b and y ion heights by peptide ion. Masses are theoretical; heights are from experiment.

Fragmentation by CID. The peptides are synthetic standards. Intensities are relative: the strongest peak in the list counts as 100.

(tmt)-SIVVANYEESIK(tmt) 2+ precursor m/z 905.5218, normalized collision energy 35
picco 317.202 int. 26 b1
picco 376.276 int. 48 y1
picco 430.286 int. 56 b2
picco 489.360 int. 15 y2
picco 499.274 int. 5 y6 2+
picco 529.355 int. 100 b3
picco 576.392 int. 42 y3
picco 628.423 int. 91 b4
picco 690.882 int. 1 y10 2+
picco 699.460 int. 56 b5
picco 705.434 int. 35 y4
picco 813.503 int. 30 b6
picco 834.477 int. 31 y5
picco 976.567 int. 24 b7
picco 997.540 int. 27 y6
picco 1105.609 int. 26 b8
picco 1111.583 int. 55 y7
picco 1182.620 int. 95 y8
picco 1234.652 int. 29 b9
picco 1281.689 int. 65 y9
picco 1321.684 int. 13 b10
picco 1380.757 int. 39 y10
picco 1434.768 int. 8 b11
picco 1493.841 int. 14 y11

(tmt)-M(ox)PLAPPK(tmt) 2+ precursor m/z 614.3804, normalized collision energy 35
picco 376.276 int. 25 y1
picco 377.206 int. 61 b1
picco 473.328 int. 7 y2
picco 474.258 int. 3 b2
picco 570.381 int. 100 y3
picco 587.342 int. 12 b3
picco 641.418 int. 18 y4
picco 658.380 int. 49 b4
picco 754.502 int. 3 y5
picco 755.432 int. 2 b5
picco 851.555 int. 100 y6
picco 852.485 int. 43 b6

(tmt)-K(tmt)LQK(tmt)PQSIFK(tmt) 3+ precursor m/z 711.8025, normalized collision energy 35
picco 376.276 int. 21 y1
picco 414.789 int. 5 b3 2+
picco 474.789 int. 2 y6 2+
picco 523.344 int. 37 y2
picco 587.428 int. 28 b1
picco 593.418 int. 100 b4 2+
picco 636.428 int. 23 y3
picco 641.944 int. 9 b5 2+
picco 653.418 int. 40 y7 2+
picco 700.512 int. 30 b2
picco 717.448 int. 2 y8 2+
picco 723.460 int. 21 y4
picco 749.490 int. 33 b7 2+
picco 773.990 int. 30 y9 2+
picco 806.032 int. 28 b8 2+
picco 828.571 int. 14 b3
picco 851.519 int. 9 y5
picco 879.566 int. 19 b9 2+
picco 948.572 int. 81 y6
picco 1185.829 int. 7 b4

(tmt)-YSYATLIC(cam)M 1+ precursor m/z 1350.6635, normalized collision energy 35
picco 393.234 int. 1 b1
picco 480.266 int. 4 b2
picco 643.329 int. 10 b3
picco 714.366 int. 20 b4
picco 815.414 int. 34 b5
picco 928.498 int. 69 b6
picco 1041.582 int. 100 b7
picco 1201.612 int. 30 b8

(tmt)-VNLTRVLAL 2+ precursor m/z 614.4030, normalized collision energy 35
picco 203.139 int. 6 y2
picco 316.223 int. 1 y3
picco 329.239 int. 57 b1
picco 393.266 int. 10 y7 2+
picco 407.261 int. 91 b5 2+
picco 415.292 int. 4 y4
picco 443.282 int. 52 b2
picco 456.795 int. 53 b6 2+
picco 513.337 int. 71 b7 2+
picco 548.856 int. 85 b8 2+
picco 556.366 int. 55 b3
picco 571.393 int. 10 y5
picco 657.413 int. 21 b4
picco 672.440 int. 22 y6
picco 785.524 int. 20 y7
picco 813.514 int. 4 b5
picco 899.567 int. 100 y8
picco 912.583 int. 5 b6
picco 1025.667 int. 8 b7
picco 1096.704 int. 4 b8

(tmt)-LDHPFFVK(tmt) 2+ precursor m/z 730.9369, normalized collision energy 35
picco 343.254 int. 9 b1
picco 376.276 int. 16 y1
picco 458.281 int. 100 b2
picco 475.344 int. 9 y2
picco 493.768 int. 4 b6 2+
picco 502.300 int. 1 y6 2+
picco 559.813 int. 1 y7 2+
picco 595.340 int. 36 b3
picco 622.413 int. 14 y3
picco 692.393 int. 2 b4
picco 769.481 int. 19 y4
picco 839.461 int. 3 b5
picco 866.534 int. 64 y5
picco 986.530 int. 18 b6
picco 1003.593 int. 43 y6
picco 1085.598 int. 8 b7
picco 1118.620 int. 6 y7

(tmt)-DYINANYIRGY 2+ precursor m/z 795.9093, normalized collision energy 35
picco 239.103 int. 2 y2
picco 336.179 int. 1 y5 2+
picco 345.197 int. 42 b1
picco 393.201 int. 2 y6 2+
picco 395.204 int. 3 y3
picco 428.719 int. 2 y7 2+
picco 485.741 int. 5 y8 2+
picco 508.288 int. 26 y4
picco 542.283 int. 15 y9 2+
picco 621.345 int. 26 b3
picco 623.814 int. 22 y10 2+
picco 671.351 int. 18 y5
picco 676.862 int. 56 b9 2+
picco 705.372 int. 100 b10 2+
picco 735.387 int. 75 b4
picco 785.394 int. 20 y6
picco 806.425 int. 11 b5
picco 856.431 int. 20 y7
picco 920.468 int. 38 b6
picco 970.474 int. 35 y8
picco 1083.558 int. 45 y9
picco 1196.615 int. 11 b8
picco 1246.621 int. 42 y10

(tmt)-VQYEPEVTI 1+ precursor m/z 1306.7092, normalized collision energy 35
picco 457.297 int. 13 b2
picco 558.313 int. 3 y5
picco 620.361 int. 18 b3
picco 749.403 int. 100 b4
picco 846.456 int. 3 b5
picco 975.498 int. 39 b6
picco 978.478 int. 2 y8
picco 1074.567 int. 62 b7
picco 1175.615 int. 29 b8

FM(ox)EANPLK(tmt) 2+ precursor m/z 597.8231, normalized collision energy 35
picco 295.111 int. 13 b2
picco 376.276 int. 28 y1
picco 424.154 int. 10 b3
picco 450.771 int. 1 y6 2+
picco 489.360 int. 6 y2
picco 495.191 int. 20 b4
picco 524.289 int. 3 y7 2+
picco 586.413 int. 100 y3
picco 609.234 int. 29 b5
picco 700.456 int. 36 y4
picco 706.286 int. 2 b6
picco 771.493 int. 12 y5
picco 819.371 int. 12 b7
picco 900.535 int. 17 y6

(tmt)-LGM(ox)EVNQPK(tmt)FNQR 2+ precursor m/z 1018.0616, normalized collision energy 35
picco 343.254 int. 29 b1
picco 400.276 int. 21 b2
picco 417.220 int. 14 y3
picco 547.311 int. 21 b3
picco 564.289 int. 29 y4
picco 573.833 int. 7 y7 2+
picco 630.854 int. 7 y8 2+
picco 676.354 int. 29 b4
picco 680.388 int. 36 y9 2+
picco 744.910 int. 14 y10 2+
picco 775.422 int. 29 b5
picco 846.938 int. 21 y12 2+
picco 866.976 int. 14 b11 2+
picco 889.465 int. 43 b6
picco 921.547 int. 14 y5
picco 931.006 int. 21 b12 2+
picco 1018.600 int. 21 y6
picco 1146.658 int. 50 y7
picco 1260.701 int. 100 y8
picco 1359.769 int. 79 y9
picco 1471.834 int. 14 b9
picco 1488.812 int. 21 y10
picco 1635.847 int. 7 y11
picco 1692.869 int. 14 y12
picco 1861.004 int. 14 b12

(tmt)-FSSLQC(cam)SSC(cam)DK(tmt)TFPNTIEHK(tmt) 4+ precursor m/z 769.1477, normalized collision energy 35
picco 257.171 int. 9 y2 2+
picco 321.692 int. 4 y3 2+
picco 324.189 int. 1 y6 3+
picco 376.276 int. 36 y1
picco 377.239 int. 11 b1
picco 378.234 int. 4 y4 2+
picco 405.563 int. 2 y8 3+
picco 428.758 int. 4 y5 2+
picco 464.271 int. 3 b2
picco 485.780 int. 2 y6 2+
picco 513.335 int. 45 y2
picco 534.306 int. 21 y7 2+
picco 551.303 int. 11 b3
picco 558.331 int. 20 y10 3+
picco 596.673 int. 2 y11 3+
picco 607.840 int. 4 y8 2+
picco 642.377 int. 47 y3
picco 650.017 int. 3 y12 3+
picco 658.364 int. 3 y9 2+
picco 664.387 int. 16 b4
picco 679.028 int. 2 y13 3+
picco 708.038 int. 8 y14 3+
picco 755.461 int. 26 y4
picco 761.382 int. 6 y15 3+
picco 792.445 int. 16 b5
picco 804.068 int. 7 y16 3+
picco 836.993 int. 6 y10 2+
picco 841.763 int. 2 y17 3+
picco 856.509 int. 7 y5
picco 870.773 int. 3 y18 3+
picco 879.931 int. 10 b11 2+
picco 894.506 int. 8 y11 2+
picco 899.784 int. 4 y19 3+
picco 900.105 int. 27 b19 3+
picco 930.455 int. 33 b12 2+
picco 952.476 int. 10 b6
picco 970.552 int. 7 y6
picco 974.522 int. 31 y12 2+
picco 1003.989 int. 100 b13 2+
picco 1018.038 int. 4 y13 2+
picco 1039.508 int. 9 b7
picco 1052.516 int. 4 b14 2+
picco 1061.554 int. 6 y14 2+
picco 1067.605 int. 21 y7
picco 1109.537 int. 15 b15 2+
picco 1126.540 int. 3 b8
picco 1141.569 int. 3 y15 2+
picco 1160.061 int. 5 b16 2+
picco 1214.673 int. 1 y8
picco 1216.603 int. 8 b17 2+
picco 1281.125 int. 16 b18 2+
picco 1401.598 int. 7 b10

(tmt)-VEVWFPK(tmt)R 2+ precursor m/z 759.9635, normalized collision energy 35
picco 329.239 int. 35 b1
picco 458.281 int. 100 b2
picco 481.792 int. 13 y5 2+
picco 531.327 int. 65 y6 2+
picco 532.377 int. 5 y2
picco 557.350 int. 72 b3
picco 595.848 int. 12 y7 2+
picco 629.430 int. 53 y3
picco 672.908 int. 38 b7 2+
picco 743.429 int. 69 b4
picco 776.498 int. 52 y4
picco 890.497 int. 57 b5
picco 962.577 int. 91 y5
picco 987.550 int. 2 b6
picco 1061.646 int. 69 y6
picco 1190.688 int. 77 y7
picco 1344.808 int. 45 b7

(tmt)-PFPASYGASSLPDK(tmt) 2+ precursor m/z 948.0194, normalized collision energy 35
picco 376.276 int. 85 y1
picco 473.774 int. 4 y7 2+
picco 474.291 int. 48 b2
picco 491.303 int. 3 y2
picco 571.344 int. 3 b3
picco 588.355 int. 100 y3
picco 642.381 int. 17 b4
picco 701.440 int. 20 y4
picco 711.377 int. 6 y12 2+
picco 729.413 int. 21 b5
picco 788.472 int. 13 y5
picco 875.504 int. 24 y6
picco 892.477 int. 21 b6
picco 949.498 int. 3 b7
picco 1003.562 int. 34 y8
picco 1020.535 int. 21 b8
picco 1107.567 int. 15 b9
picco 1166.625 int. 20 y9
picco 1194.599 int. 27 b10
picco 1253.657 int. 19 y10
picco 1307.683 int. 51 b11
picco 1324.695 int. 6 y11
picco 1404.736 int. 3 b12
picco 1421.747 int. 66 y12
picco 1519.763 int. 71 b13
picco 1568.816 int. 5 y13

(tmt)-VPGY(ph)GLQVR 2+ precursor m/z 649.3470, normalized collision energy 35
picco 274.187 int. 2 y2
picco 329.239 int. 41 b1
picco 402.246 int. 2 y3
picco 485.231 int. 7 y8 2+
picco 572.352 int. 1 y5
picco 726.343 int. 1 b4
picco 783.364 int. 3 b5
picco 872.403 int. 5 y7
picco 896.448 int. 4 b6
picco 969.455 int. 100 y8
picco 1024.507 int. 6 b7
picco 1123.575 int. 6 b8